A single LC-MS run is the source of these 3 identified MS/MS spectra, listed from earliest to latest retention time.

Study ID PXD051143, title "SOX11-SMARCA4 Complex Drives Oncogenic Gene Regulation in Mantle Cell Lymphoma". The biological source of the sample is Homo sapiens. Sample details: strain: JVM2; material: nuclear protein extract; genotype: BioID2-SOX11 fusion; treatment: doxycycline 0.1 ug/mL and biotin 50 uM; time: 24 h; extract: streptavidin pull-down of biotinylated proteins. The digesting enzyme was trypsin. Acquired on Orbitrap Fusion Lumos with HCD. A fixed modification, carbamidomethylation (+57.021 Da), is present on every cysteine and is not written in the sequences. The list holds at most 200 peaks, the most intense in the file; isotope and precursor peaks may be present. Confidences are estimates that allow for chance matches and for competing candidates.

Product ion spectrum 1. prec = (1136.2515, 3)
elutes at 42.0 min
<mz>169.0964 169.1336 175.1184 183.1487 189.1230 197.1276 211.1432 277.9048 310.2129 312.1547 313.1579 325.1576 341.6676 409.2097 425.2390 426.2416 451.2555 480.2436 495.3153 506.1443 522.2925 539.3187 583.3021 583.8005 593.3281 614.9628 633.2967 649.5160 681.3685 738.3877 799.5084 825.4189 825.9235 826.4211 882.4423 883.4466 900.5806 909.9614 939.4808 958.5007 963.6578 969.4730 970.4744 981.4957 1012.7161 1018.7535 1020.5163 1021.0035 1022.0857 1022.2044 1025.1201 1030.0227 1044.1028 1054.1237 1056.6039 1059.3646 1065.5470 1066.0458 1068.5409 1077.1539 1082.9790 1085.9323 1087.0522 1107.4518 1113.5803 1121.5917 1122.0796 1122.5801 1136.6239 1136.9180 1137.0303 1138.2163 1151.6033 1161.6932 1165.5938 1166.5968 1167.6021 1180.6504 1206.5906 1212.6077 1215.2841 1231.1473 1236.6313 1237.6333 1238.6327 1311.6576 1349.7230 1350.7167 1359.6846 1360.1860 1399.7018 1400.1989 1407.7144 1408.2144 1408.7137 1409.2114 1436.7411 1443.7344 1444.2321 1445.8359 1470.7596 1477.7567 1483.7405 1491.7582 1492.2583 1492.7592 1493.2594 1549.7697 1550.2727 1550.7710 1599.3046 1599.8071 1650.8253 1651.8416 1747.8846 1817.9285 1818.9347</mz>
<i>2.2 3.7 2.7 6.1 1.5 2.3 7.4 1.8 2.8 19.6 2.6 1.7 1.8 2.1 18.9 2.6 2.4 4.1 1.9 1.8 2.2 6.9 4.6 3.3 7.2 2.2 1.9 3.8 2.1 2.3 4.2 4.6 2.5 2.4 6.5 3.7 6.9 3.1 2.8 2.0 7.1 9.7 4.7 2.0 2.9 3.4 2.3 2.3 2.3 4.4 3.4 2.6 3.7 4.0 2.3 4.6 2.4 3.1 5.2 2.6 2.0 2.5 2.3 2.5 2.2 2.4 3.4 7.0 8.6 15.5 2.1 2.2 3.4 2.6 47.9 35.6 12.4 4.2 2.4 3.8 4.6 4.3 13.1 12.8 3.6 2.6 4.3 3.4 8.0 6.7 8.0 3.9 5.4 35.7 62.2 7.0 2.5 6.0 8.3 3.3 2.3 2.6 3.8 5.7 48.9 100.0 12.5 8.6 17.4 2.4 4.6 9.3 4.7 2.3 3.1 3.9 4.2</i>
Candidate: LPVDPAPPCPRPLPTSSTSSLAPVSGSGPGPSPAR
Reliability: fairly high, 90%
Formula: C148H240N42O48S; Error: -0.7 ppm
Assigned peaks:
175.1184	y1
183.1487	a2
211.1432	b2
310.2129	b3
312.1547	int(PVD)
313.1579	int(PVD) isotope
409.2097	int(PVDP)
425.2390	b4
426.2416	b4 isotope
480.2436	int(PVDPA)
522.2925	b5
583.3021	y13^2
583.8005	y13^2 isotope
593.3281	b6
681.3685	y7
738.3877	y8
825.4189	y9
826.4211	y9 isotope
882.4423	y10
883.4466	y10 isotope
969.4730	y11
970.4744	y11 isotope
1020.5163	b20-H2O^2
1021.0035	b20-NH3^2
1068.5409	y12
1121.5917	b22^2
1165.5938	y13
1166.5968	y13 isotope
1167.6021	y13 2nd isotope
1236.6313	y14
1237.6333	y14 isotope
1238.6327	y14 2nd isotope
1349.7230	y15
1350.7167	y15 isotope
1407.7144	y29^2
1436.7411	y16
1491.7582	y31^2

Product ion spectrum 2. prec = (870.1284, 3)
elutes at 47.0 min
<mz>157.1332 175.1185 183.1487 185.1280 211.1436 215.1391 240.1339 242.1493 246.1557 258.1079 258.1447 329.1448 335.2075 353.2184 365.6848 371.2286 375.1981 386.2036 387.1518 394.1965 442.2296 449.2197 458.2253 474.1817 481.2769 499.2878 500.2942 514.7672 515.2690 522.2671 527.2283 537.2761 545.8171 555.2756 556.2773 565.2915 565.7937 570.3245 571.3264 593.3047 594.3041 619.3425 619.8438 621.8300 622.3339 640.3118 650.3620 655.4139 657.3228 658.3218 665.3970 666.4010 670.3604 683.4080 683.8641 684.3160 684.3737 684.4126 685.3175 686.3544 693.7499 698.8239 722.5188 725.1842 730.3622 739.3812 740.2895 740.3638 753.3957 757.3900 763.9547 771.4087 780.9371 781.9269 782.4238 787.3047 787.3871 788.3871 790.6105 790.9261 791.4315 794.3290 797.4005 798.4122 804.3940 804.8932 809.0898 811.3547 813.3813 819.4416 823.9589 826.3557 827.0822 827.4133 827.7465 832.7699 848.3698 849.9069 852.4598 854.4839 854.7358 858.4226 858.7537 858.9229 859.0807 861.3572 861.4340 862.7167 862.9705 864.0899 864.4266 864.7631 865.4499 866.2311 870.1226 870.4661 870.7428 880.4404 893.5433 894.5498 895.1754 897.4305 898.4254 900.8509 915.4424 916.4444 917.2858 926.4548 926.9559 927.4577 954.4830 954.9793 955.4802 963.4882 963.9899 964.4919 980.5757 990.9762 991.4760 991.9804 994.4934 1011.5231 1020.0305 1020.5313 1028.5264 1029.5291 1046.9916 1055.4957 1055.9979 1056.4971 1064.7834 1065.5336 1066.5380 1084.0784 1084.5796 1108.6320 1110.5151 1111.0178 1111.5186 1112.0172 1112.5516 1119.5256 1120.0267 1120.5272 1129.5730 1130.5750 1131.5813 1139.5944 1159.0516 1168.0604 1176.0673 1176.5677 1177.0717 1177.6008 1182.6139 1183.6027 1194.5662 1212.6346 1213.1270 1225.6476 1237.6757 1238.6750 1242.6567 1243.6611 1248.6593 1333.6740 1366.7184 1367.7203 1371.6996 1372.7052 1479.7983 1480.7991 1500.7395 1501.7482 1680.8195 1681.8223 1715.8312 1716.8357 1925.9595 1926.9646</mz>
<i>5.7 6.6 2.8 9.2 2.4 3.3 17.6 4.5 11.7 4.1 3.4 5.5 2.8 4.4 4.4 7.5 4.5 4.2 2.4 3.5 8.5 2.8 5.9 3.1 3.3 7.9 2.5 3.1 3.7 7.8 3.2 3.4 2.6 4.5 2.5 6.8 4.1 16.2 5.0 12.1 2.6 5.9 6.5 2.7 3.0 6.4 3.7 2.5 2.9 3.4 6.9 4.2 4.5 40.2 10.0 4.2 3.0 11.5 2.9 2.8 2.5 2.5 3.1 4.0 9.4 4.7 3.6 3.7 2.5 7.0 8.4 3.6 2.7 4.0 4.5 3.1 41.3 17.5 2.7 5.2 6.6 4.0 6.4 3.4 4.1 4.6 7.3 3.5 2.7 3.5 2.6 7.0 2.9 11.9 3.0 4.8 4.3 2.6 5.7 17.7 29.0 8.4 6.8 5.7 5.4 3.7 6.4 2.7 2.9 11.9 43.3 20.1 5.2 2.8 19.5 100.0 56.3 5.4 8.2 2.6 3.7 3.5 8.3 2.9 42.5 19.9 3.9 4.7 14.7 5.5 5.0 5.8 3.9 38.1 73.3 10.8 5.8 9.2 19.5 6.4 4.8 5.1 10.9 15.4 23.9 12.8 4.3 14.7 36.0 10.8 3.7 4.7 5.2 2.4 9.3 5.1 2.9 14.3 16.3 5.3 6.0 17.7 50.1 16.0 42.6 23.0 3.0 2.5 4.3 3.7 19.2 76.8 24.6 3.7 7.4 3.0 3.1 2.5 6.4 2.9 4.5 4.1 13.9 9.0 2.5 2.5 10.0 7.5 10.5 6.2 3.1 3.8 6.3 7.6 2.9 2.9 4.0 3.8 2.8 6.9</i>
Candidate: IAAGEKIPLSQEEITLQGHAFEAR
Reliability: high, 99%
Formula: C115H186N32O37; Error: -0.9 ppm
Assigned peaks:
157.1332	a2
175.1185	y1
183.1487	int(IP-CO)
185.1280	b2
211.1436	int(IP)
215.1391	int(IT)
240.1339	int(EK-H2O)
242.1493	int(LQ)
246.1557	y2
258.1079	int(QE)
258.1447	int(EK)
329.1448	int(AAGE)
353.2184	int(EKI-H2O)
365.6848	y6^2
371.2286	int(EKI)
375.1981	y3
386.2036	int(AGEK)
387.1518	int(QEE)
394.1965	y7^2
442.2296	b5
449.2197	y8-H2O^2
458.2253	y8^2
474.1817	int(SQEE)
514.7672	y9^2
515.2690	y9^2 isotope
522.2671	y4
545.8171	b11-H2O^2
555.2756	int(PLSQE)
556.2773	int(PLSQE) isotope
565.2915	y10^2
565.7937	y10^2 isotope
570.3245	b6
571.3264	b6 isotope
593.3047	y5
594.3041	y5 isotope
619.3425	b12^2
619.8438	b12^2 isotope
621.8300	y11^2
622.3339	y11^2 isotope
655.4139	a7
665.3970	b7-H2O
666.4010	b7-H2O isotope
683.4080	b7
683.8641	b13^2
684.3160	int(PLSQEE)
685.3175	int(PLSQEE) isotope
686.3544	y12^2
730.3622	y6
781.9269	b15-H2O^2
782.4238	b15-H2O^2 isotope
787.3871	y7
788.3871	y7 isotope
790.9261	b15^2
791.4315	b15^2 isotope
849.9069	y15-NH3^2
858.4226	y15^2
858.9229	y15^2 isotope
870.1226	prec^3
893.5433	b9
894.5498	b9 isotope
897.4305	y8-H2O
915.4424	y8
916.4444	y8 isotope
954.4830	y17-H2O^2
954.9793	y17-H2O^2 isotope
955.4802	y17-H2O^2 2nd isotope
963.4882	y17^2
963.9899	y17^2 isotope
964.4919	y17^2 2nd isotope
980.5757	b10
1011.5231	y18-NH3^2
1020.0305	y18^2
1020.5313	y18^2 isotope
1028.5264	y9
1029.5291	y9 isotope
1084.0784	y19^2
1108.6320	b11
1112.5516	y10-NH3
1129.5730	y10
1130.5750	y10 isotope
1131.5813	y10 2nd isotope
1139.5944	y20-H2O^2
1212.6346	y22^2
1213.1270	y22^2 isotope
1237.6757	b12
1238.6750	b12 isotope
1242.6567	y11
1243.6611	y11 isotope
1366.7184	b13
1367.7203	b13 isotope
1371.6996	y12
1372.7052	y12 isotope
1479.7983	b14
1480.7991	b14 isotope
1500.7395	y13
1501.7482	y13 isotope
1715.8312	y15
1716.8357	y15 isotope
1925.9595	y17

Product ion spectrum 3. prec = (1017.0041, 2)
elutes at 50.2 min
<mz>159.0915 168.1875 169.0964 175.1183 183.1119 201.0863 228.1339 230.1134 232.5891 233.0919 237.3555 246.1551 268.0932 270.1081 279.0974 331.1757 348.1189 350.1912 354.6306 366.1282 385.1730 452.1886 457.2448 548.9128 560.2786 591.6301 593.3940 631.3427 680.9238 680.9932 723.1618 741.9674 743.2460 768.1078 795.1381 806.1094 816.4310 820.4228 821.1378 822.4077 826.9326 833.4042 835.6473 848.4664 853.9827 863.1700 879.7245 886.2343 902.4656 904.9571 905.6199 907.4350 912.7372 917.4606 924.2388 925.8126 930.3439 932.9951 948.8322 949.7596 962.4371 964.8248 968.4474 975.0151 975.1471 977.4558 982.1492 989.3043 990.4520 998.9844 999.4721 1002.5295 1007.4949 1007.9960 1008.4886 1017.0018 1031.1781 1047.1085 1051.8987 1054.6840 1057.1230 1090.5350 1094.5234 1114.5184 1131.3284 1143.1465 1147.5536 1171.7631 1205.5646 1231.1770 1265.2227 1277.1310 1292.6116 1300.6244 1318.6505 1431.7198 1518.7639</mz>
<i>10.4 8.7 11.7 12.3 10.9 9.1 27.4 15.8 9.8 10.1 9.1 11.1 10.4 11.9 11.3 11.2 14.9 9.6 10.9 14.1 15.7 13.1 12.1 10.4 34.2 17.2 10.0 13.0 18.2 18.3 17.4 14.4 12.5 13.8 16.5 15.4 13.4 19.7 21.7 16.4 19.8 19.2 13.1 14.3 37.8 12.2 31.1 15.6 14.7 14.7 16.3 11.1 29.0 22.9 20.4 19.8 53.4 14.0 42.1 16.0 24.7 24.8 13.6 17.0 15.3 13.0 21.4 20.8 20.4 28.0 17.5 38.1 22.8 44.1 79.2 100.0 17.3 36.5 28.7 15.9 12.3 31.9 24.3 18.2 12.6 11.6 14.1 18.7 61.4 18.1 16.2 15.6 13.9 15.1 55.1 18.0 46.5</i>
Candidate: QASDLSLIDKESDDVLER
Reliability: high, 99%
Formula: C84H141N23O35; Error: -1.2 ppm
Assigned peaks:
175.1183	y1
270.1081	b3-NH3
631.3427	y5
816.4310	y14^2
833.4042	y7
917.4606	y16^2
962.4371	y8
1007.9960	prec-H2O^2
1008.4886	prec-NH3^2
1017.0018	prec^2
1090.5350	y9
1205.5646	y10
1300.6244	y11-H2O
1318.6505	y11
1431.7198	y12
1518.7639	y13